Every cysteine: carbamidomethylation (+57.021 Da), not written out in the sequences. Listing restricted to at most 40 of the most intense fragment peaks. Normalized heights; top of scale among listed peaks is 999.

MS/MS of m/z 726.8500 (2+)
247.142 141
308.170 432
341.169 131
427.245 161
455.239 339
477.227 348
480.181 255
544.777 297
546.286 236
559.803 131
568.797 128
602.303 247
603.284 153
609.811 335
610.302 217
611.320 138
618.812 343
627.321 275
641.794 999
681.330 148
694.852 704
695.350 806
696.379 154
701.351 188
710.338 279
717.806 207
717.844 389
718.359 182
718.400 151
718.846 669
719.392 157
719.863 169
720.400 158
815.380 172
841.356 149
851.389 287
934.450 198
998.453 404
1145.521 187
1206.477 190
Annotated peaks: 477.23 = y5 | 851.39 = y9 | 998.45 = y10 | 1145.52 = y11 | 641.79 = y12++ | 308.17 = b3 | 455.24 = b4 | 602.30 = b5 | 427.25 = a4 | 694.85 = precursor-CH4SO++ | 717.84 = precursor-H2O++ | 695.35 = precursor-CH4SO++ isotope
Assignment: GIHFFGM[Oxidation]GISGGEK (fairly confident, 90%)
Modified residues: oxidation on M7
Elemental formula: C65H97N17O19S
Calculated mass: 1451.6867 Da
Intensity explained: 47%
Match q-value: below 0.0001
Order not shown by the fragments: G1-I2, G6-I9, S10-K14

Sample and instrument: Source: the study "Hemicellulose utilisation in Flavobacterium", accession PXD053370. The origin of the sample is Flavobacterium sp. F52. Cultures harvested at mid-late growth, lysed by boiling in LDS buffer, single SDS-PAGE gel band excised, reduced/alkylated, trypsin digested; nanoLC-ESI-MS/MS on Orbitrap Fusion, 60 min gradient, 25 cm column; MaxQuant LFQ. The sample: strain: DSM2064 (UW101); material: whole cells; medium: minimal A medium with xyloglucan. The protein sample was treated with trypsin for digestion. The mass spectrometer was Orbitrap Fusion.